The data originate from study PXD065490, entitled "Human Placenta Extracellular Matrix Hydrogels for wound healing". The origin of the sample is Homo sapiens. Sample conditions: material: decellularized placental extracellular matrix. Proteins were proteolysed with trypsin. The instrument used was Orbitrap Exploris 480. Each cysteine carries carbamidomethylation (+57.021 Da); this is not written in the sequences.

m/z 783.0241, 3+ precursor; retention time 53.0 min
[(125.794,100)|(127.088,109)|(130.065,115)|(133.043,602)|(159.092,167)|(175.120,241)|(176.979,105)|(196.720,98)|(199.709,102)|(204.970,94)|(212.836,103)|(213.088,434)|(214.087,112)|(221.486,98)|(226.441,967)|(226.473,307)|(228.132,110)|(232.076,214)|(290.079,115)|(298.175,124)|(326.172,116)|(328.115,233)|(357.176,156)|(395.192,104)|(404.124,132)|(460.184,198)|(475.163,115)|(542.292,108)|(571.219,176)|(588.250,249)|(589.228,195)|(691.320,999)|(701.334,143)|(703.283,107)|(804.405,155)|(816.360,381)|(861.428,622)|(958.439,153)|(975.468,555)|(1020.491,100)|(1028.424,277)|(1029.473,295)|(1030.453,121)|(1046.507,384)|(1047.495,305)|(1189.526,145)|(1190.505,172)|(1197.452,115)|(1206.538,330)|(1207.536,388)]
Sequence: INECALDPDICANGICENLR
Certainty: 99%
Mods: only the fixed ones | Formula: C94H155N29O35S3 | Theoretical neutral mass: 2346.0403 Da | Mass error: +4.4 ppm | Share of listed intensity explained: 67% | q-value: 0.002 | Protein match: Fibrillin-2 (FBN2, P35556) | Cleavage: one end was not made by the enzyme
Annotated peaks:
133.043 imm C(cam)
175.120 y1
213.088 int DP
228.132 b2
232.076 int CA
290.079 int EC
326.172 int LDP
328.115 int DPD
357.176 b3
404.124 int NEC
460.184 int CALD
475.163 int NECA
571.219 b5-NH3
588.250 b5
691.320 y5
701.334 b6
804.405 y6
816.360 b7
861.428 y7
958.439 y8-NH3
975.468 y8
1028.424 b9
1029.473 y9-NH3
1046.507 y9
1189.526 y10-NH3
1206.538 y10
1207.536 y10 iso1